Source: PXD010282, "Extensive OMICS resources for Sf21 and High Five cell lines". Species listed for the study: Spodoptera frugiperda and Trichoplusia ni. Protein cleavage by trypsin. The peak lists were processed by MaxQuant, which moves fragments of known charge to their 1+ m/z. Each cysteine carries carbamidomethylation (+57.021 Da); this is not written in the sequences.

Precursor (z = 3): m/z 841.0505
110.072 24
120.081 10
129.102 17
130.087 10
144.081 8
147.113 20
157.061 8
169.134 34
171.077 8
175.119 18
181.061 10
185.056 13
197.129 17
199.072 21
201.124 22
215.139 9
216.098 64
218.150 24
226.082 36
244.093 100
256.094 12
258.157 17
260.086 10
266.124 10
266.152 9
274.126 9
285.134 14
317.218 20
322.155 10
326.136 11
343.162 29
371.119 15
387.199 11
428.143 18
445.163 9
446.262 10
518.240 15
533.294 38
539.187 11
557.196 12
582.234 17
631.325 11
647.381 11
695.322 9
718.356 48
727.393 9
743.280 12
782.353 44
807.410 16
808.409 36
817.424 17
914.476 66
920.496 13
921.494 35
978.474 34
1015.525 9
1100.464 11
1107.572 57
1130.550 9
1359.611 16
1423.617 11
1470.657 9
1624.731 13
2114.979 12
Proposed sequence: NEVTLEFHQNDDTPVSLMEM(ox)R
P(correct): 0.85
Other possibilities: NEVTLEFHQNDDTPVSLM(ox)EMR, 0.05
These differ only in where the modification sits.
PTMs: oxidation on M20
Chemical formula: C105H165N29O39S2
Matched intensity: 50%
Precursor neutral mass: 2520.130 Da
Fragment ions (top candidate): 175.119 y1, 322.155 y2, 582.234 y4, 695.322 y5, 782.353 y6, 978.474 y8, 1423.617 y12, 244.093 b2, 343.162 b3, 258.157 y2-CH4SO, 387.199 y3-CH4SO, 518.240 y4-CH4SO, 631.325 y5-CH4SO, 718.356 y6-CH4SO, 817.424 y7-CH4SO, 914.476 y8-CH4SO, 1015.525 y9-CH4SO, 1130.550 y10-CH4SO, 1624.731 y14-CH4SO, 2114.979 y18-CH4SO, 226.082 b2-H2O, 326.136 b3-NH3, 216.098 a2, 110.072 H immonium, 120.081 F immonium